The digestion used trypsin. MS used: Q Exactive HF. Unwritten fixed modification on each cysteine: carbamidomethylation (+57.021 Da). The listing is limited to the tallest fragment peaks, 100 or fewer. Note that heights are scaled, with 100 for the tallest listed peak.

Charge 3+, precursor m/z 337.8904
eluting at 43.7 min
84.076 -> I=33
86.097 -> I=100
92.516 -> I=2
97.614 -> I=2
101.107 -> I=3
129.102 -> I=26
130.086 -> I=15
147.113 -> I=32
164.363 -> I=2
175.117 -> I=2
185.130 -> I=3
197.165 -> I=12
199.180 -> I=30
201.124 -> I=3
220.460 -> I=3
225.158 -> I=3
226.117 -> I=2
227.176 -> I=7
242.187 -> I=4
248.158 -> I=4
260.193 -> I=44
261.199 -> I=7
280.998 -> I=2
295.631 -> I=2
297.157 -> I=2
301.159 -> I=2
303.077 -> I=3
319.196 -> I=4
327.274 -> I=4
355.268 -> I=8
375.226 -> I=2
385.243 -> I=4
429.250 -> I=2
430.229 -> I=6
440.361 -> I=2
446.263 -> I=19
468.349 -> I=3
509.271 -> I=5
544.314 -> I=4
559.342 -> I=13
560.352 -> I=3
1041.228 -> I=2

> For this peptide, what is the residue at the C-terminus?
K = lysine.

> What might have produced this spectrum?
KIILPQATK
Certainty: secure
Next best: n/a

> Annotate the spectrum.
86.097 (imm L/I) | 101.107 (a1) | 129.102 (y1-H2O) | 130.086 (y1-NH3) | 147.113 (y1) | 199.180 (int II-CO) | 225.158 (b2-NH3) | 226.117 (int PQ) | 227.176 (int II) | 242.187 (b2) | 248.158 (y2) | 319.196 (y3) | 327.274 (a3) | 355.268 (b3) | 429.250 (y4-H2O) | 430.229 (y4-NH3) | 440.361 (a4) | 468.349 (b4) | 544.314 (y5)

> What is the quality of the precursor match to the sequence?
The calculated m/z is 337.8902, so the error is +0.5 ppm.

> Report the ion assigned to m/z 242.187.
The peak at m/z 242.187 belongs to b2, i.e. the first 2 residues (KI), charge 1+.

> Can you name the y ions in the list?
y1, y2, y3 and y5.